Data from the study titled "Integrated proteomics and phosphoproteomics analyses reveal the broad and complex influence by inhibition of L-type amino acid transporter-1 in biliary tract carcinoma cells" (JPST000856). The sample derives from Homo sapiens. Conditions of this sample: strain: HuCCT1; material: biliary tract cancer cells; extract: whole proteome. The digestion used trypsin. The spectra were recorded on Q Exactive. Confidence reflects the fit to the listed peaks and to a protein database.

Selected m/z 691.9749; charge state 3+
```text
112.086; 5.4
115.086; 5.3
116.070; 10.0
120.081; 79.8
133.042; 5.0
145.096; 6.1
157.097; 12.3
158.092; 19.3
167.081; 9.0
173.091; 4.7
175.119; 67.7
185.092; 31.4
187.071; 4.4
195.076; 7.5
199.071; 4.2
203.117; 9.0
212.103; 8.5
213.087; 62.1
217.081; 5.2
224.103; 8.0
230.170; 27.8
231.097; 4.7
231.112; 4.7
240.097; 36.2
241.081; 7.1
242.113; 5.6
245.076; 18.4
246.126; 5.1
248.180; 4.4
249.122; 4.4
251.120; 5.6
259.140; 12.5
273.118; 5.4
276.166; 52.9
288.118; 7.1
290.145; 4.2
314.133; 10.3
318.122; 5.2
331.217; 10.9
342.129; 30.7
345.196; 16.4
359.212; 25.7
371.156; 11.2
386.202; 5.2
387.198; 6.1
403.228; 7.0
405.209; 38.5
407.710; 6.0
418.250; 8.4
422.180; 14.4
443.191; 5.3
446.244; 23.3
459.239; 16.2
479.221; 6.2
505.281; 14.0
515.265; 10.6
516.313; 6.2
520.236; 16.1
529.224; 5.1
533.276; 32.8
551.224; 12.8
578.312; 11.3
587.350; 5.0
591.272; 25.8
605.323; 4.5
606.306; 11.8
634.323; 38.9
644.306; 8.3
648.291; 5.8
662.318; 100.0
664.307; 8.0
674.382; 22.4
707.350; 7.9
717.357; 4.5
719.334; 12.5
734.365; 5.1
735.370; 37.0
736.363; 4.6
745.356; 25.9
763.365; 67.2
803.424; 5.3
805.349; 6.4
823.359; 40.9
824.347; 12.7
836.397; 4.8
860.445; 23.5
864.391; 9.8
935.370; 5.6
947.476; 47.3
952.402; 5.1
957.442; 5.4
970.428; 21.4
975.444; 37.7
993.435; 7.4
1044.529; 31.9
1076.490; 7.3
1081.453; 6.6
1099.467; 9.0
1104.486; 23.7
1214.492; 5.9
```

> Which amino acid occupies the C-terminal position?
The residue is arginine (R).

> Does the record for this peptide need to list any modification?
Yes, this peptide has a TMT 6/10/11-plex tag on the N-terminus and deamidation on Q8.

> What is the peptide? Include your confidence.
[TMT6plex]-ESSETPDQ[Deamidated]FMTADETR
Confidence: 99%

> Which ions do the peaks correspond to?
  175.12 y1
  276.17 y2
  405.21 y3
  520.24 y4
  591.27 y5
  823.36 y7
  970.43 y8
  1099.47 y9
  1214.49 y10
  359.21 b1
  446.24 b2
  533.28 b3
  662.32 b4
  763.37 b5
  975.44 b7
  1104.49 b8
  158.09 y1-NH3
  259.14 y2-NH3
  387.20 y3-H2O
  805.35 y7-H2O
  1081.45 y9-H2O
  515.27 b3-H2O
  644.31 b4-H2O
  745.36 b5-H2O
  957.44 b7-H2O
  331.22 a1
  418.25 a2
  505.28 a3
  634.32 a4
  735.37 a5
  1076.49 a8
  145.10 internal TA-CO
  173.09 internal TA
  185.09 internal PD-CO
  187.07 internal AD
  199.07 internal SE-H2O
  213.09 internal PD
  217.08 internal SE
  231.10 internal ET
  245.08 internal DQ[Deamidated]
  288.12 internal TAD
  314.13 internal TPD
  342.13 internal PDQ[Deamidated]
  112.09 imm. R-NH3
  120.08 imm. F
  230.17 cleaved tag

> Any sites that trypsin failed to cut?
No site was missed.